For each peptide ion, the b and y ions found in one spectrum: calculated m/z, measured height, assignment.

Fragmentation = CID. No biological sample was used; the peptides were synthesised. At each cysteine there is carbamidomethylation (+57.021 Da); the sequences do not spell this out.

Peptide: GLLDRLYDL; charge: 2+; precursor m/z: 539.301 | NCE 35
peak 171.113 5 [b2+]
peak 247.129 47 [y2+]
peak 284.197 6 [b3+]
peak 399.224 3 [b4+]
peak 410.192 22 [y3+]
peak 416.240 5 [b7++]
peak 454.248 30 [y7++]
peak 473.753 60 [b8++]
peak 510.790 8 [y8++]
peak 523.276 7 [y4+]
peak 555.325 10 [b5+]
peak 668.409 40 [b6+]
peak 679.377 4 [y5+]
peak 794.404 22 [y6+]
peak 831.472 100 [b7+]
peak 907.488 27 [y7+]
peak 946.499 40 [b8+]

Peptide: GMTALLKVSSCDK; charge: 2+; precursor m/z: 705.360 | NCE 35
peak 262.140 6 [y2+]
peak 290.117 6 [b3+]
peak 358.212 2 [b7++]
peak 361.154 8 [b4+]
peak 412.203 4 [y7++]
peak 422.170 9 [y3+]
peak 468.745 2 [y8++]
peak 474.238 22 [b5+]
peak 509.202 29 [y4+]
peak 525.287 9 [y9++]
peak 560.805 24 [y10++]
peak 574.794 3 [b11++]
peak 587.322 23 [b6+]
peak 596.234 61 [y5+]
peak 611.329 53 [y11++]
peak 676.849 8 [y12++]
peak 695.303 88 [y6+]
peak 715.417 3 [b7+]
peak 814.486 39 [b8+]
peak 823.398 100 [y7+]
peak 901.518 22 [b9+]
peak 936.482 95 [y8+]
peak 988.550 4 [b10+]
peak 1049.566 33 [y9+]
peak 1120.603 13 [y10+]
peak 1148.580 6 [b11+]
peak 1221.651 9 [y11+]
peak 1263.607 23 [b12+]

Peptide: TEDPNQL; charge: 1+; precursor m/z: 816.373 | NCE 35
peak 260.160 2 [y2+]
peak 346.124 1 [b3+]
peak 374.203 4 [y3+]
peak 471.256 74 [y4+]
peak 557.220 9 [b5+]
peak 586.283 75 [y5+]
peak 685.279 100 [b6+]

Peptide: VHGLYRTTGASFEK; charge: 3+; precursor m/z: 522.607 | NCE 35
peak 237.135 12 [b2+]
peak 493.264 1 [b9++]
peak 580.291 2 [y10++]
peak 581.293 2 [y5+]
peak 636.833 5 [y11++]
peak 638.314 1 [y6+]
peak 665.344 100 [y12++]
peak 710.354 5 [b13++]
peak 733.873 2 [y13++]

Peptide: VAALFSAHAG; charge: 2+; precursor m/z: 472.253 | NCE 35
peak 147.076 2 [y2+]
peak 171.113 21 [b2+]
peak 242.150 28 [b3+]
peak 284.135 23 [y3+]
peak 351.682 1 [y7++]
peak 355.234 44 [b4+]
peak 387.201 9 [y8++]
peak 399.219 16 [b8++]
peak 422.719 13 [y9++]
peak 434.737 92 [b9++]
peak 442.204 40 [y5+]
peak 502.302 22 [b5+]
peak 589.273 100 [y6+]
peak 660.372 3 [b7+]
peak 702.357 27 [y7+]
peak 773.394 65 [y8+]
peak 797.430 11 [b8+]
peak 844.431 5 [y9+]

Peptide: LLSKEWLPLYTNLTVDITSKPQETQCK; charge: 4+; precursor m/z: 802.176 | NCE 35
peak 307.143 1 [y2+]
peak 340.171 1 [y8+++]
peak 435.758 7 [b7++]
peak 440.559 1 [y11+++]
peak 445.705 3 [y7++]
peak 484.284 9 [b8++]
peak 509.753 11 [y8++]
peak 511.924 1 [y13+++]
peak 536.250 2 [y4+]
peak 540.826 10 [b9++]
peak 545.607 2 [y14+++]
peak 553.269 8 [y9++]
peak 571.345 3 [b5+]
peak 583.301 1 [y15+++]
peak 603.793 16 [y10++]
peak 621.316 1 [y16+++]
peak 622.358 10 [b10++]
peak 654.998 6 [y17+++]
peak 660.335 13 [y11++]
peak 665.292 2 [y5+]
peak 672.882 8 [b11++]
peak 709.353 9 [y18+++]
peak 717.848 25 [y12++]
peak 729.903 20 [b12++]
peak 747.047 4 [y19+++]
peak 757.424 21 [b6+]
peak 767.383 54 [y13++]
peak 772.766 8 [b20+++]
peak 779.398 100 [y20+++]
peak 786.445 40 [b13++]
peak 793.351 46 [y6+]
peak 817.093 6 [y21+++]
peak 817.906 77 [y14++]
peak 836.969 6 [b14++]
peak 847.804 5 [b22+++]
peak 870.508 61 [b7+]
peak 874.448 34 [y15++]
peak 879.119 9 [y22+++]
peak 886.503 6 [b15++]
peak 890.404 12 [y7+]
peak 924.500 4 [b24+++]
peak 931.470 35 [y16++]
peak 944.017 5 [b16++]
peak 964.832 4 [y24+++]
peak 967.561 9 [b8+]
peak 981.994 43 [y17++]
peak 993.843 26 [y25+++]
peak 1000.559 4 [b17++]
peak 1018.499 6 [y8+]
peak 1020.530 3 [b26+++]
peak 1031.537 3 [y26+++]
peak 1051.083 2 [b18++]
peak 1063.525 36 [y18++]
peak 1080.645 15 [b9+]
peak 1094.599 8 [b19++]
peak 1105.531 6 [y9+]
peak 1120.067 9 [y19++]
peak 1158.646 4 [b20++]
peak 1168.594 19 [y20++]
peak 1206.578 1 [y10+]
peak 1243.708 4 [b10+]
peak 1344.756 2 [b11+]
peak 1458.799 1 [b12+]

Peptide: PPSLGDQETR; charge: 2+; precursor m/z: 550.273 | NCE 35
peak 175.119 5 [y1+]
peak 195.113 3 [b2+]
peak 276.167 43 [y2+]
peak 282.145 4 [b3+]
peak 324.651 1 [y5++]
peak 353.162 1 [y6++]
peak 395.229 6 [b4+]
peak 405.209 3 [y3+]
peak 409.704 2 [y7++]
peak 452.250 2 [b5+]
peak 453.220 4 [y8++]
peak 501.746 100 [y9++]
peak 533.268 48 [y4+]
peak 567.277 32 [b6+]
peak 648.295 5 [y5+]
peak 695.336 3 [b7+]
peak 705.316 30 [y6+]
peak 818.400 15 [y7+]
peak 824.378 42 [b8+]
peak 905.432 23 [y8+]
peak 925.426 7 [b9+]
peak 1002.485 20 [y9+]

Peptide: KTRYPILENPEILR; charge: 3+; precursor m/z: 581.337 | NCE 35
peak 175.119 3 [y1+]
peak 288.203 6 [y2+]
peak 314.195 31 [y5++]
peak 323.687 5 [b5++]
peak 371.216 13 [y6++]
peak 380.229 18 [b6++]
peak 386.251 2 [b3+]
peak 401.287 14 [y3+]
peak 435.738 4 [y7++]
peak 436.771 22 [b7++]
peak 492.280 17 [y8++]
peak 501.293 30 [b8++]
peak 530.330 15 [y4+]
peak 549.314 11 [b4+]
peak 558.314 33 [b9++]
peak 597.348 4 [y10++]
peak 606.840 5 [b10++]
peak 627.382 100 [y5+]
peak 646.367 2 [b5+]
peak 671.362 10 [b11++]
peak 678.880 6 [y11++]
peak 727.904 4 [b12++]
peak 741.425 48 [y6+]
peak 756.930 4 [y12++]
peak 759.451 11 [b6+]
peak 784.446 8 [b13++]
peak 807.454 55 [y13++]
peak 870.468 23 [y7+]
peak 872.535 11 [b7+]
peak 983.552 10 [y8+]
peak 1001.578 7 [b8+]
peak 1115.621 5 [b9+]

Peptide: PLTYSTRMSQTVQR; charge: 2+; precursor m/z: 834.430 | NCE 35
peak 303.178 14 [y2+]
peak 312.192 47 [b3+]
peak 402.246 14 [y3+]
peak 410.222 2 [b7++]
peak 425.216 5 [y7++]
peak 475.255 11 [b4+]
peak 475.742 11 [b8++]
peak 503.294 35 [y4+]
peak 519.258 7 [b9++]
peak 553.790 11 [y9++]
peak 562.287 15 [b5+]
peak 583.287 12 [b10++]
peak 597.306 19 [y10++]
peak 631.352 41 [y5+]
peak 633.811 8 [b11++]
peak 663.335 4 [b6+]
peak 678.838 45 [y11++]
peak 683.345 7 [b12++]
peak 718.384 65 [y6+]
peak 729.362 41 [y12++]
peak 747.375 18 [b13++]
peak 785.904 21 [y13++]
peak 819.436 91 [b7+]
peak 849.425 100 [y7+]
peak 950.476 35 [b8+]
peak 1005.526 7 [y8+]
peak 1037.508 16 [b9+]
peak 1106.573 5 [y9+]
peak 1165.567 35 [b10+]
peak 1193.606 2 [y10+]
peak 1266.615 27 [b11+]
peak 1356.669 2 [y11+]
peak 1365.683 49 [b12+]
peak 1457.717 4 [y12+]
peak 1493.742 93 [b13+]

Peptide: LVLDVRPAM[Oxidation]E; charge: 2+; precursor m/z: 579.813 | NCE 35
peak 213.160 22 [b2+]
peak 295.096 3 [y2+]
peak 326.244 6 [b3+]
peak 441.271 14 [b4+]
peak 463.186 43 [y4+]
peak 473.737 28 [y8++]
peak 506.286 25 [b9++]
peak 523.271 3 [y9++]
peak 540.339 14 [b5+]
peak 619.287 33 [y5+]
peak 696.440 50 [b6+]
peak 718.355 26 [y6+]
peak 833.382 36 [y7+]
peak 864.530 4 [b8+]
peak 946.466 100 [y8+]
peak 1011.566 4 [b9+]
peak 1045.535 1 [y9+]

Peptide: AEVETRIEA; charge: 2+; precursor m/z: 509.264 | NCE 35
peak 201.087 8 [b2+]
peak 219.098 3 [y2+]
peak 300.155 2 [b3+]
peak 400.219 1 [b7++]
peak 409.224 2 [y7++]
peak 429.198 3 [b4+]
peak 464.740 16 [b8++]
peak 473.746 15 [y8++]
peak 589.330 1 [y5+]
peak 686.347 2 [b6+]
peak 718.373 2 [y6+]
peak 799.431 100 [b7+]
peak 817.441 4 [y7+]
peak 928.473 1 [b8+]

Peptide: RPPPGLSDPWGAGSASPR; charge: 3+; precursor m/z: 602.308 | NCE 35
peak 175.119 1 [y1+]
peak 254.161 8 [b2+]
peak 272.172 7 [y2+]
peak 351.680 4 [y8++]
peak 359.204 22 [y3+]
peak 410.719 3 [b8++]
peak 430.241 17 [y4+]
peak 444.720 1 [y9++]
peak 459.246 10 [b9++]
peak 493.246 44 [y10++]
peak 505.288 3 [b5+]
peak 517.273 20 [y5+]
peak 550.760 7 [y11++]
peak 552.285 53 [b10++]
peak 574.294 59 [y6+]
peak 580.796 24 [b11++]
peak 594.276 18 [y12++]
peak 616.315 100 [b12++]
peak 618.372 5 [b6+]
peak 645.331 50 [y7+]
peak 650.818 2 [y13++]
peak 679.328 5 [y14++]
peak 688.341 31 [b14++]
peak 702.353 33 [y8+]
peak 705.404 4 [b7+]
peak 723.860 36 [b15++]
peak 727.855 2 [y15++]
peak 767.376 27 [b16++]
peak 776.381 15 [y16++]
peak 815.902 1 [b17++]
peak 820.431 29 [b8+]
peak 824.908 2 [y17++]
peak 888.432 2 [y9+]
peak 917.484 4 [b9+]
peak 985.485 4 [y10+]
peak 1103.563 5 [b10+]
peak 1160.585 1 [b11+]

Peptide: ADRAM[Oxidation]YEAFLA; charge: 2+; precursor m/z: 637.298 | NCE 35
peak 203.139 2 [y2+]
peak 343.172 1 [b3+]
peak 350.207 1 [y3+]
peak 462.698 1 [b8++]
peak 536.232 31 [b9++]
peak 550.287 1 [y5+]
peak 561.245 7 [b5+]
peak 592.774 100 [b10++]
peak 601.779 6 [y10++]
peak 724.308 1 [b6+]
peak 853.351 3 [b7+]
peak 860.386 2 [y7+]
peak 924.388 6 [b8+]
peak 931.423 5 [y8+]
peak 1071.456 17 [b9+]
peak 1087.524 2 [y9+]

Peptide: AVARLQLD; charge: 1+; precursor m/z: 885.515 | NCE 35
peak 398.251 10 [b4+]
peak 488.271 2 [y4+]
peak 511.335 6 [b5+]
peak 639.394 22 [b6+]
peak 644.373 3 [y5+]
peak 715.410 5 [y6+]
peak 752.478 100 [b7+]
peak 814.478 5 [y7+]